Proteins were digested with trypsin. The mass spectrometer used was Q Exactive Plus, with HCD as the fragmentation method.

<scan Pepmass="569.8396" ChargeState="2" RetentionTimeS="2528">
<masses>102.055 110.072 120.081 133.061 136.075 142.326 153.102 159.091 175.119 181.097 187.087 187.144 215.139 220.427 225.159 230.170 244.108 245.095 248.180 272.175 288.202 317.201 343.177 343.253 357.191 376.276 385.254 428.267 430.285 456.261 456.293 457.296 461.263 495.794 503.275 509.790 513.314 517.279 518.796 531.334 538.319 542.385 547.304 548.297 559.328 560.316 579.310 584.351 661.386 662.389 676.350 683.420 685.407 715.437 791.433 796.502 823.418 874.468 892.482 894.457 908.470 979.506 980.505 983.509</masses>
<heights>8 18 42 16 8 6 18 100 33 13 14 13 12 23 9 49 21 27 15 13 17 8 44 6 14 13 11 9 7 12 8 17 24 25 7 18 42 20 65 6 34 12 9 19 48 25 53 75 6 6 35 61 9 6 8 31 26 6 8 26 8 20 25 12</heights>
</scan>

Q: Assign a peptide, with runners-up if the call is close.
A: VGWLVAGPALR
Certainty: 99%

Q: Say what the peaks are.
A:
159.091  imm. W
175.119  y(1)
288.202  y(2)
343.177  b(3)
357.191  internal GWL
428.267  a(4)
456.261  b(4)
456.293  y(4)
513.314  y(5)
584.351  y(6)
683.420  y(7)
796.502  y(8)